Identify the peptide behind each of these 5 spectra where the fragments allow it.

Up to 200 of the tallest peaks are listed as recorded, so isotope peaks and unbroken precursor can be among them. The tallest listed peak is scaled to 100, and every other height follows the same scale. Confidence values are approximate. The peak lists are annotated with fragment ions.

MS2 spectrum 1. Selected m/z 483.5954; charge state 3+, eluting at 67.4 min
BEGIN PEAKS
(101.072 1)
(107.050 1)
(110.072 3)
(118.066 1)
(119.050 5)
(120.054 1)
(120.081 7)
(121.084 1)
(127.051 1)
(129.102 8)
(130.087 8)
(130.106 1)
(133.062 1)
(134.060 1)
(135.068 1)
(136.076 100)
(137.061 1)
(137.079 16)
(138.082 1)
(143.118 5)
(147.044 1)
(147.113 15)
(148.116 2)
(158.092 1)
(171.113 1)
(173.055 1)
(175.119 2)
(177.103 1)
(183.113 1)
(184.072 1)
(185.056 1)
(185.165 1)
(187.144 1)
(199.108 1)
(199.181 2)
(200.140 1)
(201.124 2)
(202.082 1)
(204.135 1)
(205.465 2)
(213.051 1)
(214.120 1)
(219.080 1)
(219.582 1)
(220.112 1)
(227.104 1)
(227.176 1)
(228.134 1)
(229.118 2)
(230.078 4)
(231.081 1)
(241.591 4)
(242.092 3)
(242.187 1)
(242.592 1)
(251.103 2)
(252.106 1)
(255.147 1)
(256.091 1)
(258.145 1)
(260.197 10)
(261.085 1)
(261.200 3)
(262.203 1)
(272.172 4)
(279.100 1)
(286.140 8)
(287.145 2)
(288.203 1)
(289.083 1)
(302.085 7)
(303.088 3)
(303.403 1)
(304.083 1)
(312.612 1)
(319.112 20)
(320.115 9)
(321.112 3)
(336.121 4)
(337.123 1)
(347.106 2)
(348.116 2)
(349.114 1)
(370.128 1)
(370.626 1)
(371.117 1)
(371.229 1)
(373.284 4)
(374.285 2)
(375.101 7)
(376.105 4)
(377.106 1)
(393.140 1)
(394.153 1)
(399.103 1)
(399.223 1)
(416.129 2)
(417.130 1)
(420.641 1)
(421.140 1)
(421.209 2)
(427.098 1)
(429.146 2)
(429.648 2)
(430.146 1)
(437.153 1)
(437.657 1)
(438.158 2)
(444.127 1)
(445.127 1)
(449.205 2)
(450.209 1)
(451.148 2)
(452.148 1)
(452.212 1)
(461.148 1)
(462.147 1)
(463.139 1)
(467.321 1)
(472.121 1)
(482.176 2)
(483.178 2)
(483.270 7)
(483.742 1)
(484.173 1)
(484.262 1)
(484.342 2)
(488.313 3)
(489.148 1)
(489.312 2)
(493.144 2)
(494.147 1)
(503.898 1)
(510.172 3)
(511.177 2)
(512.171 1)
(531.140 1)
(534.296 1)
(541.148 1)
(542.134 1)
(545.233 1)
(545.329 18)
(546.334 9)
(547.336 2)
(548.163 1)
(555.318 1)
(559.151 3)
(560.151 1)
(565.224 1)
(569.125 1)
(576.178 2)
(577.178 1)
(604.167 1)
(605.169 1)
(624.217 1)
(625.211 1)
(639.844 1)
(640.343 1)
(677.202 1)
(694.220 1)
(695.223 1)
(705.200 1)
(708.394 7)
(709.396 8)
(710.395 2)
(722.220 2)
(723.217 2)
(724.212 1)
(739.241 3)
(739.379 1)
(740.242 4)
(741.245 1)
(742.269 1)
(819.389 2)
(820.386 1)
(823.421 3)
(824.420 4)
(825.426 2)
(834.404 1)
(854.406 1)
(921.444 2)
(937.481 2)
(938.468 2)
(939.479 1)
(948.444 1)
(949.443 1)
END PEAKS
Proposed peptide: unknown
Precursor neutral mass: 1447.764 Da

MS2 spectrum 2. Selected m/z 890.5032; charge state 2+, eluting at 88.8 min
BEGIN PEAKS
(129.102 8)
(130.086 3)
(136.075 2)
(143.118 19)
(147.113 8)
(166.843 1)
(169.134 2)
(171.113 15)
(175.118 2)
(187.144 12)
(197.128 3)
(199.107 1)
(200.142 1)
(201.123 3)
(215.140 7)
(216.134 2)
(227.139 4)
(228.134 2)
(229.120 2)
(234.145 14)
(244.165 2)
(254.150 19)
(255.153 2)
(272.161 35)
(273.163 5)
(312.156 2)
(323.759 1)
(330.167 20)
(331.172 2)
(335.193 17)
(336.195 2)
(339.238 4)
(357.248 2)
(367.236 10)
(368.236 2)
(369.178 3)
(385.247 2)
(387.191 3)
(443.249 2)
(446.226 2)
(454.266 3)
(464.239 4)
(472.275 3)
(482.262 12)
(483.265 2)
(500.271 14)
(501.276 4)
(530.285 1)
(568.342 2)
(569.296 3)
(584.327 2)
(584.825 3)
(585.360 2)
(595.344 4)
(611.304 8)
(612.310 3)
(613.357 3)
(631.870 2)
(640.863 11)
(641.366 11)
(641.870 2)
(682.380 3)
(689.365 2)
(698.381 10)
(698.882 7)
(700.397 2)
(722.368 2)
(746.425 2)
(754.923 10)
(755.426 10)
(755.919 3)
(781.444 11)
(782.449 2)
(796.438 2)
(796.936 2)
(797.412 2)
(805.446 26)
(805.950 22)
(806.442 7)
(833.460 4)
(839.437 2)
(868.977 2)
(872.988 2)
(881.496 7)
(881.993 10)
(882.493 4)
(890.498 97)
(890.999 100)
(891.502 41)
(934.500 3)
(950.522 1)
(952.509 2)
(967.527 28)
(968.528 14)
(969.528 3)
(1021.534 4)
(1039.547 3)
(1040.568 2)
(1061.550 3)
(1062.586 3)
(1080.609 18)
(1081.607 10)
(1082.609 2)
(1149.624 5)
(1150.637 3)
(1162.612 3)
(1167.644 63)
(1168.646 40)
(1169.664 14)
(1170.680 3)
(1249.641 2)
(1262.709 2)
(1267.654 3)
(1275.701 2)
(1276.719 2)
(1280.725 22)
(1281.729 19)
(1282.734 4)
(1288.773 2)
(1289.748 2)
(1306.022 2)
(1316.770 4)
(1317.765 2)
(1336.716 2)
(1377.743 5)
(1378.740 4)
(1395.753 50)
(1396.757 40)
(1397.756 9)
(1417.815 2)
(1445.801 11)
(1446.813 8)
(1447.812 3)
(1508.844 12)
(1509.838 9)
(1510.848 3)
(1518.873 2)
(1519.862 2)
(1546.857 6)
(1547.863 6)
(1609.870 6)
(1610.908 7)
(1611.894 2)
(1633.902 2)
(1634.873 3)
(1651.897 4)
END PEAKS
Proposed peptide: not identified
Precursor neutral mass: 1778.992 Da

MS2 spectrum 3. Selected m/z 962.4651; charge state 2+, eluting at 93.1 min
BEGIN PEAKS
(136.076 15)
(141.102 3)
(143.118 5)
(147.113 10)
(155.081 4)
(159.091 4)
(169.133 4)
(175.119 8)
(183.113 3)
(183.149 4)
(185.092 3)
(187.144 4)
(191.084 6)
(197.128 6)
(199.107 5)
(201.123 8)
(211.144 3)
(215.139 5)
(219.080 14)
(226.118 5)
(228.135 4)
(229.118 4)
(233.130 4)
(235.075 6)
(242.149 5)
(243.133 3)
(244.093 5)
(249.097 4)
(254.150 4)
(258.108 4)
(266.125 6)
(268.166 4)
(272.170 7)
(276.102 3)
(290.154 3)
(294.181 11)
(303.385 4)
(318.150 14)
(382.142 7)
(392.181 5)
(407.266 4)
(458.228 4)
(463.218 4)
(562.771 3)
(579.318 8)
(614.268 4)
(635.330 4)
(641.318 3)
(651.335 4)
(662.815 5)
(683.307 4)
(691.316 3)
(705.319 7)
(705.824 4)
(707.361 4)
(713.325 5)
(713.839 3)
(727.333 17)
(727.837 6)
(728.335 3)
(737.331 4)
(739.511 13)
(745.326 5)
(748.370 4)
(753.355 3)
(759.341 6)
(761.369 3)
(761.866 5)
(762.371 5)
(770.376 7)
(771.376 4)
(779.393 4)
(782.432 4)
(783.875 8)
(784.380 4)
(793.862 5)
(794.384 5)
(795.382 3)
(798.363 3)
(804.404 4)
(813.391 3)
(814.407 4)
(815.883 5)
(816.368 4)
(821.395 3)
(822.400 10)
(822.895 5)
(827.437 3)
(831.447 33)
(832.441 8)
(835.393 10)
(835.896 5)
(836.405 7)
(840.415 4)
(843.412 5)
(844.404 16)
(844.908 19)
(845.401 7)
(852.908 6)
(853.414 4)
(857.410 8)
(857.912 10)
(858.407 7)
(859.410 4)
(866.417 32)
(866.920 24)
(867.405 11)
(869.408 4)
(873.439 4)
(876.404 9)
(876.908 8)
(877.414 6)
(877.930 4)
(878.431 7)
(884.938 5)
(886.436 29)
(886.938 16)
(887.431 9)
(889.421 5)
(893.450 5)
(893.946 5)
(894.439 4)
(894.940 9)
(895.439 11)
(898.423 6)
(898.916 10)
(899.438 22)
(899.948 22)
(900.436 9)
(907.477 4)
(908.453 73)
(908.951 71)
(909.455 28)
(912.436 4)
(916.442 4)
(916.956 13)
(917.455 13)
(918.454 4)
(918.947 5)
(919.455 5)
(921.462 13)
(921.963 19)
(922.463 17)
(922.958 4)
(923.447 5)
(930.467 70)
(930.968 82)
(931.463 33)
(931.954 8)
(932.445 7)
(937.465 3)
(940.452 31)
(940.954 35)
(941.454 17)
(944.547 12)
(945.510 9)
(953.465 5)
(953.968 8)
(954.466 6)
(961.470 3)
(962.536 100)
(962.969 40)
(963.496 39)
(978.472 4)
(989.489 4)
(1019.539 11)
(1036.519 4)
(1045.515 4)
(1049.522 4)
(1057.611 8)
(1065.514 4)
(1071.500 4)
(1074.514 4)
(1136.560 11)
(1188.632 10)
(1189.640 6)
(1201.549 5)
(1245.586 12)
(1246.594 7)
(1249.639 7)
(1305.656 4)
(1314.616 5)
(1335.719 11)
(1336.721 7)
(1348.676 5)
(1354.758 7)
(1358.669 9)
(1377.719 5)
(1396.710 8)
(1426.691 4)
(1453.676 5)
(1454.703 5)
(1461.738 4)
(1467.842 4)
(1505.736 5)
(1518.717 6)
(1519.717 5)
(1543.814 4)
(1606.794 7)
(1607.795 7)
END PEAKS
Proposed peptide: unknown
Precursor neutral mass: 1922.916 Da

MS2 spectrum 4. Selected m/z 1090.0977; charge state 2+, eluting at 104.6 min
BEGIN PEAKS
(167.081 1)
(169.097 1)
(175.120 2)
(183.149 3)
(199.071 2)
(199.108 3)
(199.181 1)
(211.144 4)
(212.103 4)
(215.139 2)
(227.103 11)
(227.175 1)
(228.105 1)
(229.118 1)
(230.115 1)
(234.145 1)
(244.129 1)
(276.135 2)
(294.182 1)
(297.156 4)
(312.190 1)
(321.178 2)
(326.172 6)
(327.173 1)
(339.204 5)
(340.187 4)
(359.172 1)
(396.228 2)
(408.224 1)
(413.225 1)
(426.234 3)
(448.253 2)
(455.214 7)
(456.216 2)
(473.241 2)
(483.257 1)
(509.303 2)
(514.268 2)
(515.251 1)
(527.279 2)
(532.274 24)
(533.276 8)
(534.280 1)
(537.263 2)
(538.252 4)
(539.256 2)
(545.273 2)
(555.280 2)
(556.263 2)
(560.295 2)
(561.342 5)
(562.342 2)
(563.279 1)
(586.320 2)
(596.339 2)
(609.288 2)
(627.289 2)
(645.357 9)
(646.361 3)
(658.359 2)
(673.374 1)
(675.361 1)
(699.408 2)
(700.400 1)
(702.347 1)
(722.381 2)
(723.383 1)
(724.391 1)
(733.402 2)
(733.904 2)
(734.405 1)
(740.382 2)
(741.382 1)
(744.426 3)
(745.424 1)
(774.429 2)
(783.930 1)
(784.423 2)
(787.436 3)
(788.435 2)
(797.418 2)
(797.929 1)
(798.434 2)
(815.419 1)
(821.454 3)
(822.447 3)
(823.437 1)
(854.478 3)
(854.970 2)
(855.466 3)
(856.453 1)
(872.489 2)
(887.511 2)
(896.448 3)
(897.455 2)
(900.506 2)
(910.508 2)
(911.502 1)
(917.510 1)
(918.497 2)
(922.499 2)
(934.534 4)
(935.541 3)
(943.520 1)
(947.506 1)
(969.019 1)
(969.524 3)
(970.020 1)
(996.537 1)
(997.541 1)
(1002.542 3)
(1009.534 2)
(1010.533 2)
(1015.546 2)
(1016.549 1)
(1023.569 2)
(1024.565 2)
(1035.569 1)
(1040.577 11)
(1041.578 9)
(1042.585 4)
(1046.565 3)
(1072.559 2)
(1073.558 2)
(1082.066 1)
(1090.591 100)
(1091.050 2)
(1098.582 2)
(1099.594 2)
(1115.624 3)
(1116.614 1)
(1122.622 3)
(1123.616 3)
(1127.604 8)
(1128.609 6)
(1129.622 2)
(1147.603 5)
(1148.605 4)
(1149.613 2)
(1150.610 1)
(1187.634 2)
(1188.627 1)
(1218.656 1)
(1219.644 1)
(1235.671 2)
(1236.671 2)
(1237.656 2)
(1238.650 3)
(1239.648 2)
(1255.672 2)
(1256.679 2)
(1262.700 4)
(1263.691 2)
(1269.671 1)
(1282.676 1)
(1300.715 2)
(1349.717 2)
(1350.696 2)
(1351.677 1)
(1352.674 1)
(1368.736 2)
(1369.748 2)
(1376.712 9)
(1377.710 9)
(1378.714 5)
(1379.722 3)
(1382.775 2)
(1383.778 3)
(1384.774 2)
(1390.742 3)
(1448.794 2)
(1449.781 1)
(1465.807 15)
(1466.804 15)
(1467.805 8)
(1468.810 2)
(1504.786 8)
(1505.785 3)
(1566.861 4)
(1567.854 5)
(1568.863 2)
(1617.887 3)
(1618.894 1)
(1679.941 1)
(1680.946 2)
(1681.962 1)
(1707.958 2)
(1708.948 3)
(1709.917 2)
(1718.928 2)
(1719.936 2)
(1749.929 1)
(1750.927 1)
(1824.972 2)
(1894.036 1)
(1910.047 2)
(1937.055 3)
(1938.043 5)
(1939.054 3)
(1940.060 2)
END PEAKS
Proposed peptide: unidentified
Precursor neutral mass: 2178.181 Da

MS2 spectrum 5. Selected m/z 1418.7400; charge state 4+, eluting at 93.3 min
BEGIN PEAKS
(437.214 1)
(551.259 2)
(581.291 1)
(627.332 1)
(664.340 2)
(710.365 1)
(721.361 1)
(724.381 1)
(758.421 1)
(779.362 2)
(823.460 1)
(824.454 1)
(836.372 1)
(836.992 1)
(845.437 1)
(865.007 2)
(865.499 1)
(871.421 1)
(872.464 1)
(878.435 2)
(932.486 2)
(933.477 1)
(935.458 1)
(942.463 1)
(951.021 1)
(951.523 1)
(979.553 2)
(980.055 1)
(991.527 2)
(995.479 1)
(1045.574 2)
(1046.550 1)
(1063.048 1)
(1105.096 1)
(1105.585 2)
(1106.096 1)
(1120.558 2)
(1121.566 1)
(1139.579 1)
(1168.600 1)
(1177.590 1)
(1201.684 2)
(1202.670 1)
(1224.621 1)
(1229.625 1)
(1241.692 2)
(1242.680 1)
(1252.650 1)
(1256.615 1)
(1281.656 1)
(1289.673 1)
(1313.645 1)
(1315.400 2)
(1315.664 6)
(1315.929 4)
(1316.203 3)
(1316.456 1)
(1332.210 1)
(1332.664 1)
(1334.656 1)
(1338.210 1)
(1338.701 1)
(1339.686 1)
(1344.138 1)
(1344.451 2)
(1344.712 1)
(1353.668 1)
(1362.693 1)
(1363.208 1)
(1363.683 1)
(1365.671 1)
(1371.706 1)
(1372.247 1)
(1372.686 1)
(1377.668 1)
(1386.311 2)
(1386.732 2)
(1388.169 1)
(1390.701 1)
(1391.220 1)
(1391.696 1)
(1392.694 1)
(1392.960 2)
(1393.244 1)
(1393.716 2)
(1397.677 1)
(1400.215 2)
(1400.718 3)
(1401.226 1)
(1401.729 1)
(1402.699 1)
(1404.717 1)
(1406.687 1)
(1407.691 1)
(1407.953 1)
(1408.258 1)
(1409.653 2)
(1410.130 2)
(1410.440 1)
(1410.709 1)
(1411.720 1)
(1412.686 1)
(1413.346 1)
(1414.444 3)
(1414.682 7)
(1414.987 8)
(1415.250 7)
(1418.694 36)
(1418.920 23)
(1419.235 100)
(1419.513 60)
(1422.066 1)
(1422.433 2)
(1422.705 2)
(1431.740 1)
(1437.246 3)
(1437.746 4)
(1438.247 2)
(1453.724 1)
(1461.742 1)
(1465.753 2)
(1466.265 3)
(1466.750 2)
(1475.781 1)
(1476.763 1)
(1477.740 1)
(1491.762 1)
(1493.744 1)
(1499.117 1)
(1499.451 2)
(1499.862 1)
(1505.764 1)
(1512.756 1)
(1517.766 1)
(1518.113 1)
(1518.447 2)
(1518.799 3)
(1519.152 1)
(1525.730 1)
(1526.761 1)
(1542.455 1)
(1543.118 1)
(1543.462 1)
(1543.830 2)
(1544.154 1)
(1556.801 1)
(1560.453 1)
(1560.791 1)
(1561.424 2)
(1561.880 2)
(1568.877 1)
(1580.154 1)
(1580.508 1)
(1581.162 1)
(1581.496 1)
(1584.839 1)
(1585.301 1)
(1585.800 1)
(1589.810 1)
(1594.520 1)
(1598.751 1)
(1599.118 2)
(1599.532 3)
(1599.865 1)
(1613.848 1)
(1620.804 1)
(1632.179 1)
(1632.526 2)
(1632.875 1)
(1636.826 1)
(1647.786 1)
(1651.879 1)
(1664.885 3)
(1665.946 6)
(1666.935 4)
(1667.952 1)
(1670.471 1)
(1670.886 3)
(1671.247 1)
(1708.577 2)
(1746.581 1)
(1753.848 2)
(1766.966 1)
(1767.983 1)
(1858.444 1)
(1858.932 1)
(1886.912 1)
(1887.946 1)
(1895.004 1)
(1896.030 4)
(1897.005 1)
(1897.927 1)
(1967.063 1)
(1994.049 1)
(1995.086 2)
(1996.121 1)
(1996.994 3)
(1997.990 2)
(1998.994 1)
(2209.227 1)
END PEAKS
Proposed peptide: not identified
Precursor neutral mass: 5670.931 Da

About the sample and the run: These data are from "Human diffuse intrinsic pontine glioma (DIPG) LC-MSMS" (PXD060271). Sample: Homo sapiens. The enzyme used for digestion was trypsin. The instrument was Q Exactive HF, and the fragmentation method was HCD.